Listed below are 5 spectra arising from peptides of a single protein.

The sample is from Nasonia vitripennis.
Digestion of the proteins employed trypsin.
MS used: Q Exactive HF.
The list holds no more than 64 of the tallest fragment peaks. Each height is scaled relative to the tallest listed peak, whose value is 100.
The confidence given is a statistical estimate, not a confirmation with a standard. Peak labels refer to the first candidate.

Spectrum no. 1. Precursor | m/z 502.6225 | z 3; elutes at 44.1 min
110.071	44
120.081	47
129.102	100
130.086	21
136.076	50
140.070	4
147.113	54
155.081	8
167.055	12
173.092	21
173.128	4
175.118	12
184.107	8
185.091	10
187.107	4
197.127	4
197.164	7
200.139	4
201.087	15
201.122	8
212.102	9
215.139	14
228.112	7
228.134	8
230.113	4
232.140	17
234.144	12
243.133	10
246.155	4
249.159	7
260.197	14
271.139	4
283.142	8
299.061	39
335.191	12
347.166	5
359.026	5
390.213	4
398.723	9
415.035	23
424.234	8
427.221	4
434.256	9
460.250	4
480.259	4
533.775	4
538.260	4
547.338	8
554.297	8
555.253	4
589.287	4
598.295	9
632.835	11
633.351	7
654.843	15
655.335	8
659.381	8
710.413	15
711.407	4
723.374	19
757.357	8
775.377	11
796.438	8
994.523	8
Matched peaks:
m/z 147.11: y1
m/z 234.14: y2
m/z 335.19: y3
m/z 434.26: y4
m/z 547.34: y5
m/z 710.41: y6
m/z 424.23: y7++
m/z 994.52: y8
m/z 632.84: y11++
m/z 659.38: b6
m/z 796.44: b7
m/z 398.72: b7++
m/z 480.26: b8++
m/z 129.10: y1-H2O
m/z 130.09: y1-NH3
m/z 390.21: b7-NH3++
m/z 271.14: int NGV
m/z 110.07: immonium H
m/z 120.08: immonium F
m/z 136.08: immonium Y
First choice: KINGVFHYIVTSK
Confidence in the match: 99%

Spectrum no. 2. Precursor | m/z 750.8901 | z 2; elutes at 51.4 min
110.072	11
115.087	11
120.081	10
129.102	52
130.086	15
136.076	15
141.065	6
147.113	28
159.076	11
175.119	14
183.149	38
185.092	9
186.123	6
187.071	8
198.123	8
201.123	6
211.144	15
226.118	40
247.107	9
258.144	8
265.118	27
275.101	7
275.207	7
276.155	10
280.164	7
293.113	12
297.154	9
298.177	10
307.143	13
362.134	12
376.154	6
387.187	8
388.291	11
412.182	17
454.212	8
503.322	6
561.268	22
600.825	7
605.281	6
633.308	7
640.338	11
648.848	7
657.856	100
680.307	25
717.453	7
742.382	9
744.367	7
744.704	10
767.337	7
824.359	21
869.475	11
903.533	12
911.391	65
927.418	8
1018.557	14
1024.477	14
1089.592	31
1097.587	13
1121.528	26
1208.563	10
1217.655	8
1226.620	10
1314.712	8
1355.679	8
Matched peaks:
m/z 147.11: y1
m/z 275.21: y2
m/z 388.29: y3
m/z 503.32: y4
m/z 717.45: y6
m/z 903.53: y7
m/z 1018.56: y8
m/z 1089.59: y9
m/z 1217.66: y10
m/z 1314.71: y11
m/z 657.86: y11++
m/z 187.07: b2
m/z 412.18: b4
m/z 129.10: y1-H2O
m/z 130.09: y1-NH3
m/z 600.83: y10-NH3++
m/z 648.85: y11-H2O++
m/z 1208.56: b11-H2O
m/z 159.08: a2
m/z 742.38: precursor-NH3++
m/z 297.15: int PQA
First choice: GEPQADWTLDLKK
Confidence in the match: 99%
Probable co-eluting peptide: EYSPISGSPEFC[Carbamidomethyl]K, 2+, precursor 750.84. Ions: b2 293.11, y2 307.14, y3 454.21, y5 680.31, y6 767.34, y7 824.36, y8 911.39, y9 1024.48, y10 1121.53

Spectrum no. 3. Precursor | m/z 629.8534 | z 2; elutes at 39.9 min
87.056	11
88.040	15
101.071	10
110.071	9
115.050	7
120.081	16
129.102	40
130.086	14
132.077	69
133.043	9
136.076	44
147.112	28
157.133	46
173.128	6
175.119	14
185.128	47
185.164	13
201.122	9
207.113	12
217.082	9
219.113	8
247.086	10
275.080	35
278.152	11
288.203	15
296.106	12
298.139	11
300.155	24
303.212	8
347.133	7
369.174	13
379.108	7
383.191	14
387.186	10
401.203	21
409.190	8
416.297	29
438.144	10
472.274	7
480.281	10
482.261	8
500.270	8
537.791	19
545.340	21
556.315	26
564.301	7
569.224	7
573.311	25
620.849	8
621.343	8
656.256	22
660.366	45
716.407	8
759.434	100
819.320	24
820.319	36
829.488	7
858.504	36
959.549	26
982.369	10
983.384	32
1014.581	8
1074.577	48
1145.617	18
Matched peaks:
m/z 147.11: y1
m/z 303.21: y2
m/z 416.30: y3
m/z 545.34: y4
m/z 660.37: y5
m/z 759.43: y6
m/z 858.50: y7
m/z 959.55: y8
m/z 480.28: y8++
m/z 1074.58: y9
m/z 537.79: y9++
m/z 1145.62: y10
m/z 573.31: y10++
m/z 185.13: b2
m/z 300.16: b3
m/z 401.20: b4
m/z 500.27: b5
m/z 129.10: y1-H2O
m/z 130.09: y1-NH3
m/z 564.30: y10-H2O++
m/z 383.19: b4-H2O
m/z 482.26: b5-H2O
m/z 157.13: a2
m/z 472.27: a5
m/z 620.85: precursor-H2O++
m/z 621.34: precursor-NH3++
m/z 173.13: int TV-CO
m/z 201.12: int TV
m/z 217.08: int DT
m/z 387.19: int ADTV
m/z 88.04: immonium D
First choice: IADTVVDEIRK
Confidence in the match: 99%
Probable co-eluting peptide: NC[Carbamidomethyl]YYSC[Carbamidomethyl]MMK, 2+, precursor 628.73. Ions: b2 275.08, y2 278.15, y3 409.19, b3 438.14, y4 569.22, y5 656.26, y6 819.32

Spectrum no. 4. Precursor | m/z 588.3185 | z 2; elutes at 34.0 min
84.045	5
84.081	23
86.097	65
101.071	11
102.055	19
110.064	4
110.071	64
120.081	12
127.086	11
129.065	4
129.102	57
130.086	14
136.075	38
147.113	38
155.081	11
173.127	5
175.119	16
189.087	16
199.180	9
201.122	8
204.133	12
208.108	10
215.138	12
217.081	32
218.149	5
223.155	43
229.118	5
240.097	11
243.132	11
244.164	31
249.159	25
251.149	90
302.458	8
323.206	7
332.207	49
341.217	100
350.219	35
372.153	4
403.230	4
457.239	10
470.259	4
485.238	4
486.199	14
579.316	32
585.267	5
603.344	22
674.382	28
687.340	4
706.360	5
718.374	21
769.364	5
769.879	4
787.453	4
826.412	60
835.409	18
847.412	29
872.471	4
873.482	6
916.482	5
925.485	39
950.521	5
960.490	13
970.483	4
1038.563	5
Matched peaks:
m/z 147.11: y1
m/z 244.16: y2
m/z 341.22: y3
m/z 470.26: y4
m/z 826.41: y7
m/z 925.49: y8
m/z 1038.56: y9
m/z 251.15: b2
m/z 350.22: b3
m/z 706.36: b6
m/z 835.41: b7
m/z 129.10: y1-H2O
m/z 130.09: y1-NH3
m/z 323.21: y3-H2O
m/z 332.21: b3-H2O
m/z 223.16: a2
m/z 201.12: int VE-CO
m/z 229.12: int VE
m/z 486.20: int PC[Carbamidomethyl]VE
m/z 84.05: immonium E-H2O
m/z 84.08: immonium K-NH3
m/z 86.10: immonium L/I
m/z 102.06: immonium E
m/z 110.07: immonium H
First choice: HLVPC[Carbamidomethyl]VEPPK
Confidence in the match: 99%

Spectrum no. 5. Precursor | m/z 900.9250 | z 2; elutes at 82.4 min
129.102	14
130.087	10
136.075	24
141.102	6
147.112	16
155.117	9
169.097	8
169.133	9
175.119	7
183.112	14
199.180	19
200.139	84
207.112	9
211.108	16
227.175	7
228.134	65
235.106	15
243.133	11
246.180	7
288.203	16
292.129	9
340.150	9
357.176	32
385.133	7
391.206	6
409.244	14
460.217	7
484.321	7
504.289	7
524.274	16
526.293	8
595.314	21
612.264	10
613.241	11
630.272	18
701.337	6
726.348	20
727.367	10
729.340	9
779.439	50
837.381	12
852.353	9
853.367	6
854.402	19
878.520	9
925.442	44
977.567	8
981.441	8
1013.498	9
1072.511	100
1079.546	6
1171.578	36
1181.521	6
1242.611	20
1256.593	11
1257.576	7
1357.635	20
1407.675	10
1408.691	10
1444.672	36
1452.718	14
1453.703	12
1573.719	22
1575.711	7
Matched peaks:
m/z 147.11: y1
m/z 246.18: y2
m/z 409.24: y3
m/z 524.27: y4
m/z 726.35: y6
m/z 854.40: y7
m/z 925.44: y8
m/z 1072.51: y9
m/z 1171.58: y10
m/z 1242.61: y11
m/z 1357.64: y12
m/z 1444.67: y13
m/z 1573.72: y14
m/z 228.13: b2
m/z 357.18: b3
m/z 630.27: b6
m/z 729.34: b7
m/z 129.10: y1-H2O
m/z 130.09: y1-NH3
m/z 837.38: y7-NH3
m/z 211.11: b2-NH3
m/z 340.15: b3-NH3
m/z 612.26: b6-H2O
m/z 613.24: b6-NH3
m/z 200.14: a2
m/z 243.13: int LE
m/z 136.08: immonium Y
First choice: NLESDAVFAQMADYVK
Confidence in the match: 99%

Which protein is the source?
Peroxisomal multifunctional enzyme type 2 (100123018, A0A7M7G8S9).

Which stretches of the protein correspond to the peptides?
IADTVVDEIRK (55-65), HLVPCVEPPK (463-472), NLESDAVFAQMADYVK (609-624), KINGVFHYIVTSK (632-644), GEPQADWTLDLKK (645-657).

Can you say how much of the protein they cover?
9% (63 of 722 residues).